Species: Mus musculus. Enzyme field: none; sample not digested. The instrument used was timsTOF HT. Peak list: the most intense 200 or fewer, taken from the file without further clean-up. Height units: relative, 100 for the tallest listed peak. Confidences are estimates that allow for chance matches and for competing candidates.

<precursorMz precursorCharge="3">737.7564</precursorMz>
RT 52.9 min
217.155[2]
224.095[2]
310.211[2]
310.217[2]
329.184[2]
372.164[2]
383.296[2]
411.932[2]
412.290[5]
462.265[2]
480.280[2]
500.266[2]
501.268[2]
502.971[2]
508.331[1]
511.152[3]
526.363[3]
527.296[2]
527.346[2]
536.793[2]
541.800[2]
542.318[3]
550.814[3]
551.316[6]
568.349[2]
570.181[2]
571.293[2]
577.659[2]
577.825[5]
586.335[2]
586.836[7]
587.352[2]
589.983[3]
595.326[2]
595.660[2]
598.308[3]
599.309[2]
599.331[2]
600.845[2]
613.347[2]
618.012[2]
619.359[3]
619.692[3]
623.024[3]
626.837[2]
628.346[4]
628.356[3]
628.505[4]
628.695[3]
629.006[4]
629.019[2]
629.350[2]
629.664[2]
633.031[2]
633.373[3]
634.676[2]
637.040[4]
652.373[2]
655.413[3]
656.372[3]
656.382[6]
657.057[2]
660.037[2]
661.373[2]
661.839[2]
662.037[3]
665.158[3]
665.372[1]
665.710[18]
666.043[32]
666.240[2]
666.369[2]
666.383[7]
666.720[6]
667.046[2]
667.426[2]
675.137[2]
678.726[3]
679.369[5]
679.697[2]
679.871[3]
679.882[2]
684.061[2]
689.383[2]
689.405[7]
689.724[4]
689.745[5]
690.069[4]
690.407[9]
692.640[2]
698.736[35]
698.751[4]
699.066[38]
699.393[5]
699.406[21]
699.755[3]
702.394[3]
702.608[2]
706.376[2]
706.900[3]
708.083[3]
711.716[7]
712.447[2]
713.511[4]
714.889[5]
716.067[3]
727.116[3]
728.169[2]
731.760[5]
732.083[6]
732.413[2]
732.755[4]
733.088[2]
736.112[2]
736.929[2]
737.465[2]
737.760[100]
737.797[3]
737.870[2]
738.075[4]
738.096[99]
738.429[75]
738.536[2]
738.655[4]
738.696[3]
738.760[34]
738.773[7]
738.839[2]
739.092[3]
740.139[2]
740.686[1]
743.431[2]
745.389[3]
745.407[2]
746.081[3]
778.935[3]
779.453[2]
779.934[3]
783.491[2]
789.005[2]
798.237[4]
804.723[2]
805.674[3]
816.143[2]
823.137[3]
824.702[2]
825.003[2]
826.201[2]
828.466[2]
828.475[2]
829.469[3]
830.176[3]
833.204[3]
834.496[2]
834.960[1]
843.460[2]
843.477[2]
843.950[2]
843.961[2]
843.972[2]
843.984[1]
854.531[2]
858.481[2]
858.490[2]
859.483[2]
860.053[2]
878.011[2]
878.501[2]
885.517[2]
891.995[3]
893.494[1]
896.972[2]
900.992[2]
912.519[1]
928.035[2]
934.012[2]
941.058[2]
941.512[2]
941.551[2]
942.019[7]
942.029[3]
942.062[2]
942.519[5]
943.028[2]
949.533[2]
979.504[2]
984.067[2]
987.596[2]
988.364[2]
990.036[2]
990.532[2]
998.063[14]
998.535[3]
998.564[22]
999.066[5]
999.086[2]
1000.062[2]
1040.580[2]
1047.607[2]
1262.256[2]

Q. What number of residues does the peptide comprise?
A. 20 residues in total.

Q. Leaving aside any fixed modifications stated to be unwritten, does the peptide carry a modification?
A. Yes. Reportable: acetylation on the N-terminus.

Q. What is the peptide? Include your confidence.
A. {"(ac)-AGRISAFLKNAWAKEPVLVV": "90%"}

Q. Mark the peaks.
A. y2 217.16, y5 526.36, b5 527.30, b10-H2O^2 541.80, b10^2 550.81, b11-NH3^2 577.83, b11^2 586.34, y11^2 613.35, y6 655.41, b12^2 679.37, b12^2 isotope 679.87, b13-NH3^2 706.38, b13^2 714.89, p-H2O^3 731.76, p-NH3^3 732.08, p-NH3^3 isotope 732.41, p^3 737.76, b7 745.41, b14^2 778.94, y7 783.49, b15-NH3^2 834.96, b15^2 843.46, b15^2 isotope 843.96, y8 854.53, b8 858.48, b8 isotope 859.48, y16-NH3^2 878.01, b16^2 892.00, b17^2 941.51, b18^2 998.06, b18^2 isotope 998.56, b18^2 2nd isotope 999.07, b19^2 1047.61